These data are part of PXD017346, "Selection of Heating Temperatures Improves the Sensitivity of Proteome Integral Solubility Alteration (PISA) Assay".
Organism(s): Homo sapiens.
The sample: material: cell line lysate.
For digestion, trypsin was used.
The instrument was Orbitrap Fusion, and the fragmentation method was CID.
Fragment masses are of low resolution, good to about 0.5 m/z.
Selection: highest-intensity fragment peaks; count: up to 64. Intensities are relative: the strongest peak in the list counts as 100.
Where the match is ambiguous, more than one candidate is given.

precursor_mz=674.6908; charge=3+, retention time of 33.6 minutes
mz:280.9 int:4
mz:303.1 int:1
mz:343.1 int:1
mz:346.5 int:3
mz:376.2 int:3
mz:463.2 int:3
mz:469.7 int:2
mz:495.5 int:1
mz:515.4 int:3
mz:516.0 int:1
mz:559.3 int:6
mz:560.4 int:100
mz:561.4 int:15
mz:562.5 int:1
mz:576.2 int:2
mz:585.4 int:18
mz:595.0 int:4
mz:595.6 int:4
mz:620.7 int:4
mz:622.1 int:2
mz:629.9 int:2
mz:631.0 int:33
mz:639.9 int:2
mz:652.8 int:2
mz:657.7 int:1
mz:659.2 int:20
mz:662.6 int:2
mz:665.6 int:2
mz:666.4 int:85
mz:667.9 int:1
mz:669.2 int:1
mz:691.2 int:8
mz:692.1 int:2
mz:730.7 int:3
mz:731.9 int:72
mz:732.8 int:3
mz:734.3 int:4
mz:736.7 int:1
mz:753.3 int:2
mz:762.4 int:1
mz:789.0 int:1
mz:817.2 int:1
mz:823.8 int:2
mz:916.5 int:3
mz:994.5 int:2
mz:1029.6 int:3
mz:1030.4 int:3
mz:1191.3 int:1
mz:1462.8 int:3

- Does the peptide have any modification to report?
  Yes; a TMT 6/10/11-plex tag on the N-terminus, carbamidomethylation on C6, carbamidomethylation on C8 and a TMT 6/10/11-plex tag on K14.

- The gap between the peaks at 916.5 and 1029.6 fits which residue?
  Observed difference: 113.1. Matching residue: leucine or isoleucine (L/I). Residue mass: 113.1.

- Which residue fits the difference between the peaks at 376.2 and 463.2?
  The gap equals 87.0 and corresponds to serine (S), which has a residue mass of 87.0.

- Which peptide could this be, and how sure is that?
  [TMT6plex]-IENGLC[Carbamidomethyl]IC[Carbamidomethyl]AAMPSK[TMT6plex], very high

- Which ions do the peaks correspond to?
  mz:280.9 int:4 y3^2+
mz:303.1 int:1 ?
mz:343.1 int:1 ?
mz:346.5 int:3 y4^2+
mz:376.2 int:3 y1
mz:463.2 int:3 y2
mz:469.7 int:2 ?
mz:495.5 int:1 ?
mz:515.4 int:3 b7^2+
mz:516.0 int:1 ?
mz:559.3 int:6 ?
mz:560.4 int:100 y3
mz:561.4 int:15 y3 iso1
mz:562.5 int:1 ?
mz:576.2 int:2 ?
mz:585.4 int:18 ?
mz:595.0 int:4 ?
mz:595.6 int:4 b8^2+
mz:620.7 int:4 ?
mz:622.1 int:2 ?
mz:629.9 int:2 ?
mz:631.0 int:33 b9^2+
mz:639.9 int:2 ?
mz:652.8 int:2 ?
mz:657.7 int:1 ?
mz:659.2 int:20 ?
mz:662.6 int:2 ?
mz:665.6 int:2 ?
mz:666.4 int:85 b10^2+
mz:667.9 int:1 ?
mz:669.2 int:1 ?
mz:691.2 int:8 y4
mz:692.1 int:2 y4 iso1
mz:730.7 int:3 ?
mz:731.9 int:72 b11^2+
mz:732.8 int:3 ?
mz:734.3 int:4 ?
mz:736.7 int:1 ?
mz:753.3 int:2 ?
mz:762.4 int:1 ?
mz:789.0 int:1 ?
mz:817.2 int:1 ?
mz:823.8 int:2 ?
mz:916.5 int:3 b6
mz:994.5 int:2 ?
mz:1029.6 int:3 b7
mz:1030.4 int:3 ?
mz:1191.3 int:1 ?
mz:1462.8 int:3 b11

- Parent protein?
  Citron Rho-interacting kinase (CIT, O14578), residues 1696 to 1709.

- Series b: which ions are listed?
  b6, b7, b8, b9, b10 and b11.

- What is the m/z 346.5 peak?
  The ion observed at m/z 346.5 is y4^2+. It represents the last 4 residues (MPSK), charge 2+.